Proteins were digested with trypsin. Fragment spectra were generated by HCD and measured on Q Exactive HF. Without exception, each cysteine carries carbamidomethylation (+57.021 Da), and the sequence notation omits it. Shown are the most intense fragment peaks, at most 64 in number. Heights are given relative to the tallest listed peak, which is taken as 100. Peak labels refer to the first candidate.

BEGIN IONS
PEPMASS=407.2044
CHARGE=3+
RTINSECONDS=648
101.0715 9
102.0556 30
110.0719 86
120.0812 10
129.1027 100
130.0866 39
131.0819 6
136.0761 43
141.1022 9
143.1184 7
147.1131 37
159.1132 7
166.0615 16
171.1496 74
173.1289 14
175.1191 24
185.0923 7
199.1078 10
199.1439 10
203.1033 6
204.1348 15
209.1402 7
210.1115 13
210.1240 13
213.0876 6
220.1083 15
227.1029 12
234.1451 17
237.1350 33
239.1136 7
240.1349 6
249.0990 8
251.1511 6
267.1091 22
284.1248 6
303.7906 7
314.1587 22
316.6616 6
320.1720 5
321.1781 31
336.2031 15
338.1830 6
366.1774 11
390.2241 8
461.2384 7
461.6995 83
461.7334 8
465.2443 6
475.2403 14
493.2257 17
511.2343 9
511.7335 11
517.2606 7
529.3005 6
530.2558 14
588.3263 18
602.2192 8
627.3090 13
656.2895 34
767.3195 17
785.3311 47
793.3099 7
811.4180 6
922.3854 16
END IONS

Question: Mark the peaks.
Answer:
147.1131: y1 +K
234.1451: y2 +S
321.1781: y3 +S
493.2257: y5 +GD
656.2895: y6 +Y
785.3311: y7 +E
922.3854: y8 +H
461.6995: y8++
511.2343: y9++ +V
199.1439: b2 +VV
129.1027: y1-H2O
130.0866: y1-NH3
767.3195: y7-H2O
171.1496: a2
209.1402: int(VH-CO)
237.1350: int(VH)
239.1136: int(HE-CO)
249.0990: int(HE-H2O)
267.1091: int(HE)
336.2031: int(VVH)
366.1774: int(VHE)
465.2443: int(VVHE)
102.0556: imm. E
110.0719: imm. H
136.0761: imm. Y

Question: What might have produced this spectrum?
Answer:
1. VVVHEYGDSSK: 99%